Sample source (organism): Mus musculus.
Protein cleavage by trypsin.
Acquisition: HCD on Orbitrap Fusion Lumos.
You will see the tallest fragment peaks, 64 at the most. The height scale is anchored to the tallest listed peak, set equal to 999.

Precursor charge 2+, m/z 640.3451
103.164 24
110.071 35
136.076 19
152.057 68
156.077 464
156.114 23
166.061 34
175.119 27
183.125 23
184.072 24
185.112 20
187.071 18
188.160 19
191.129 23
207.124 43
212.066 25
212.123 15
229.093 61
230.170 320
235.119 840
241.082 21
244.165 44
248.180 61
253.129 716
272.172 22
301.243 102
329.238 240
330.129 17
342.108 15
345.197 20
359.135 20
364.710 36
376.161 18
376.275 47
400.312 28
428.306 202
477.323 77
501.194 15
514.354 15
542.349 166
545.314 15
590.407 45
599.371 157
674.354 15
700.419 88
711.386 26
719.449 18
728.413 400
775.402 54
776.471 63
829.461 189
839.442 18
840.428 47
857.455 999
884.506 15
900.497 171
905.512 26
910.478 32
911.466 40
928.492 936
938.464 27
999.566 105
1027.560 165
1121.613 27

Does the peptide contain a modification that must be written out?
Yes, the peptide carries a TMT 6/10/11-plex tag on the N-terminus.

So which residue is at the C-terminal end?
H, that is, histidine.

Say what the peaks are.
156.077 y1 | 253.129 y2 | 329.238 b1 | 428.306 b2 | 542.349 b3 | 599.371 b4 | 728.413 b5 | 857.455 b6 | 928.492 b7 | 1027.560 b8 | 235.119 y2-H2O | 711.386 b5-NH3 | 839.442 b6-H2O | 840.428 b6-NH3 | 910.478 b7-H2O | 911.466 b7-NH3 | 301.243 a1 | 400.312 a2 | 514.354 a3 | 700.419 a5 | 829.461 a6 | 900.497 a7 | 999.566 a8 | 187.071 int(GE) | 330.129 int(EEA) | 110.071 immonium H | 230.170 intact tag

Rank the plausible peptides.
[+229.1629]-VVNGEEAVPH - confident, 99%

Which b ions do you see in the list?
b1, b2, b3, b4, b5, b6, b7 and b8.

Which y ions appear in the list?
y1 and y2.

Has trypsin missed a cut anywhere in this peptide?
There are none.

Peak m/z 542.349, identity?
It is b3 at m/z 542.349: the first 3 residues (VVN), charge 1+.